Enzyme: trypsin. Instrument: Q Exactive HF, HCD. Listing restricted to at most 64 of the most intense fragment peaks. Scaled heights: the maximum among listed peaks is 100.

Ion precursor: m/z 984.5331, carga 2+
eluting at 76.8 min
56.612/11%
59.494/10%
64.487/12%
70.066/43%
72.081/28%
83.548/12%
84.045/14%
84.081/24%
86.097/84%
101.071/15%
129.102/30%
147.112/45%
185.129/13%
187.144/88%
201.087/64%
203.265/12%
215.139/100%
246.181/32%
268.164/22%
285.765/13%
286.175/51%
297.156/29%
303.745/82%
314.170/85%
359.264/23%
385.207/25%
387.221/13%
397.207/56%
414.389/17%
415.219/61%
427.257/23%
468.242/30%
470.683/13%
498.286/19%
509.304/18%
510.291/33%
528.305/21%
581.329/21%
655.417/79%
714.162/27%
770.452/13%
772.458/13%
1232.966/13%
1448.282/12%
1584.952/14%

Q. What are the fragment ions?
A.
- y1, 147.112
- y2, 246.181
- y3, 359.264
- y6, 655.417
- y7, 770.452
- b2, 215.139
- b3, 286.175
- b4, 415.219
- b5, 528.305
- y1-H2O, 129.102
- b3-H2O, 268.164
- b4-H2O, 397.207
- b5-H2O, 510.291
- b6-H2O, 581.329
- a2, 187.144
- a4, 387.221
- int IA, 185.129
- int AE, 201.087
- int PAQ, 297.156
- int IAE, 314.170
- int AELA, 385.207
- int IAEL, 427.257
- int PAQLV, 509.304
- imm(P), 70.066
- imm(V), 72.081
- imm(E-H2O), 84.045
- imm(K-NH3), 84.081
- imm(L/I), 86.097
- imm(Q), 101.071

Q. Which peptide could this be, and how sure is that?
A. TIAELAELLDEDPAQLVK (confidence 99%)

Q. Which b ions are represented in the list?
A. b2, b3, b4 and b5.

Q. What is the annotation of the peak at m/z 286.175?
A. Peak m/z 286.175 -> b3: the first 3 residues (TIA), charge 1+.